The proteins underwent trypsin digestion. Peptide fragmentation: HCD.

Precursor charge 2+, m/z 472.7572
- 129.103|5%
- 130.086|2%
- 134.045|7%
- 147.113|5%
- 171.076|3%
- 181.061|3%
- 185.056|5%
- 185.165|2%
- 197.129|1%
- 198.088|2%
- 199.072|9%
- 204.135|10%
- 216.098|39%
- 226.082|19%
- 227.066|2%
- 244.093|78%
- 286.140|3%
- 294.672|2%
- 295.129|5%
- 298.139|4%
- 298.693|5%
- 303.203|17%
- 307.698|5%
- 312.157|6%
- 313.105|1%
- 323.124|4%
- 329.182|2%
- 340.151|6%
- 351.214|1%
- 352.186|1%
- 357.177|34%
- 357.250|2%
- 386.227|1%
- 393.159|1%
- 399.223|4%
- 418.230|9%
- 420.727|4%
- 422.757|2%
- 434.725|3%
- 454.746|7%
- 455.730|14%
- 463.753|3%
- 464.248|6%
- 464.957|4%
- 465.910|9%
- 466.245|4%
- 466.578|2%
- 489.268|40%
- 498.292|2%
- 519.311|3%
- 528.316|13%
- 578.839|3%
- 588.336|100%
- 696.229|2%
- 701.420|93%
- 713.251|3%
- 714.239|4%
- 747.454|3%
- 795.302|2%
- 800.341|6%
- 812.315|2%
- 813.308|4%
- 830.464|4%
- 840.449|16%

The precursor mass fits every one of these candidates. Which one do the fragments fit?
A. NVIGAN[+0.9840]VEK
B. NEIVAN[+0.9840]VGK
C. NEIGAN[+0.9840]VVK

It is B, NEIVAN[+0.9840]VGK.

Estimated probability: 0.99
Peak annotations: 129.10 [y1-H2O], 130.09 [y1-NH3], 147.11 [y1], 204.14 [y2], 216.10 [a2], 226.08 [b2-H2O], 227.07 [b2-NH3], 244.09 [b2], 286.14 [internal VAN[+0.9840]], 294.67 [y6++], 303.20 [y3], 329.18 [a3], 340.15 [b3-NH3], 351.21 [y7++], 357.18 [b3], 399.22 [internal IVAN[+0.9840]], 418.23 [y4], 463.75 [precursor-H2O++], 464.25 [precursor-NH3++], 489.27 [y5], 588.34 [y6], 701.42 [y7], 830.46 [y8]